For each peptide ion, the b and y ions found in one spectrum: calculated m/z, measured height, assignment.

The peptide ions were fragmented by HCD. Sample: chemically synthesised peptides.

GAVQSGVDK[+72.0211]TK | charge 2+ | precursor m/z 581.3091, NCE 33
129.066/4 = b2
147.113/5 = y1
228.134/43 = b3
248.160/8 = y2
331.690/1 = y5²⁺
356.193/2 = b4
403.716/1 = y7²⁺
443.225/1 = b5
448.277/15 = y3
467.746/1 = y8²⁺
563.304/14 = y4
662.372/9 = y5
719.393/41 = y6
806.425/100 = y7
934.484/23 = y8
1033.552/4 = y9

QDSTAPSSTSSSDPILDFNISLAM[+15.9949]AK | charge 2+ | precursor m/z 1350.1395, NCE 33
147.113/17 = y1
218.150/13 = y2
244.093/43 = b2
331.125/22 = b3
365.185/49 = y3
432.173/11 = b4
436.222/61 = y4
503.210/18 = b5
549.307/33 = y5
636.339/96 = y6
749.423/21 = y7
863.466/37 = y8
1010.534/41 = y9
1125.561/55 = y10
1238.645/41 = y11
1448.782/100 = y13
1563.809/15 = y14
1824.905/11 = y17

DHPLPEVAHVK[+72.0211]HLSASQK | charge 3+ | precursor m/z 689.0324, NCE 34
147.113/6 = y1
253.093/100 = b2
275.171/3 = y2
350.146/6 = b3
362.203/6 = y3
385.711/1 = y7²⁺
433.241/4 = y4
463.230/5 = b4
485.769/2 = y8²⁺
498.749/2 = b9²⁺
520.273/10 = y5
535.304/2 = y9²⁺
548.283/1 = b10²⁺
603.833/4 = y10²⁺
633.357/6 = y6
639.352/2 = y11²⁺
648.341/1 = b11²⁺
688.886/5 = y12²⁺
689.325/4 = b6
716.870/1 = b12²⁺
753.407/1 = y13²⁺
770.416/10 = y7
773.412/1 = b13²⁺
788.394/1 = b7
801.934/60 = y14²⁺
858.476/7 = y15²⁺
859.431/3 = b8
907.002/34 = y16²⁺
970.532/15 = y8
996.490/1 = b9
1069.600/9 = y9
1206.659/9 = y10
1277.696/9 = y11
1295.674/1 = b11
1376.765/2 = y12
1505.807/1 = y13
1602.860/5 = y14

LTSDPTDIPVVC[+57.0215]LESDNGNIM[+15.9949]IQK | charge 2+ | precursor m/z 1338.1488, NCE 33
147.113/36 = y1
215.139/21 = b2
388.255/31 = y3
417.198/38 = b4
535.291/42 = y4
730.325/100 = b7
819.439/31 = y7
843.409/80 = b8
933.482/24 = y8
1135.541/58 = y10
1231.083/27 = y22²⁺
1264.584/29 = y11
1377.668/33 = y12

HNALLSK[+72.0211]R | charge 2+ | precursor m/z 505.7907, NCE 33
175.119/21 = y1
252.109/44 = b2
323.146/9 = b3
375.235/2 = y2
436.230/6 = b4
462.267/13 = y3
549.314/3 = b5
575.351/21 = y4
688.435/26 = y5
759.472/72 = y6
873.515/100 = y7

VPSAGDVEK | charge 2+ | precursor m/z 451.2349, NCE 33
147.113/19 = y1
197.128/10 = b2
276.155/12 = y2
284.160/2 = b3
375.224/15 = y3
401.701/94 = y8²⁺
490.251/4 = y4
527.246/7 = b6
547.272/17 = y5
618.309/34 = y6
626.314/1 = b7
705.341/100 = y7
802.394/30 = y8

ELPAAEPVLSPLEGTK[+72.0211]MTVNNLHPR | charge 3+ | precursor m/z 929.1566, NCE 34
175.119/35 = y1
243.134/26 = b2
272.172/100 = y2
340.187/20 = b3
409.231/34 = y3
411.224/6 = b4
482.261/13 = b5
522.315/12 = y4
611.304/4 = b6
636.358/16 = y5
641.340/2 = y10²⁺
750.401/41 = y6
784.896/9 = y13²⁺
849.469/30 = y7
889.965/34 = y15²⁺
933.481/20 = y16²⁺
950.517/54 = y8
990.023/8 = y17²⁺
1081.557/64 = y9
1088.083/23 = y19²⁺
1104.594/3 = b11
1281.673/29 = y10
1382.721/15 = y11
1439.742/63 = y12
1568.785/27 = y13
1681.869/8 = y14
1778.922/61 = y15
1865.954/18 = y16
1979.038/6 = y17

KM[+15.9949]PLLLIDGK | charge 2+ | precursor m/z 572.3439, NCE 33
147.113/15 = y1
204.134/33 = y2
276.138/22 = b2
319.161/16 = y3
432.245/16 = y4
434.779/6 = y8²⁺
508.296/4 = y9²⁺
545.329/15 = y5
599.359/3 = b5
658.413/16 = y6
712.443/5 = b6
771.497/7 = y7
868.550/100 = y8
940.554/4 = b8
1015.586/4 = y9

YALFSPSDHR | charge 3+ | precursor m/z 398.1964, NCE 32
156.593/3 = y2²⁺
175.119/100 = y1
235.108/91 = b2
257.622/2 = y4²⁺
306.148/86 = y5²⁺
312.178/97 = y2
348.192/26 = b3
349.664/52 = y6²⁺
423.199/14 = y7²⁺
427.205/19 = y3
479.741/10 = y8²⁺
514.237/36 = y4
515.259/16 = y9²⁺
611.290/96 = y5
698.322/86 = y6
845.390/39 = y7

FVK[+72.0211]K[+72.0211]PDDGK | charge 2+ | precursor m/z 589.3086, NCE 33
147.113/7 = y1
204.134/17 = y2
247.144/13 = b2
319.161/16 = y3
366.182/1 = y6²⁺
434.188/6 = y4
447.260/24 = b3
466.240/17 = y7²⁺
515.774/6 = y8²⁺
531.241/100 = y5
647.376/2 = b4
731.357/51 = y6
931.473/49 = y7
1030.542/6 = y8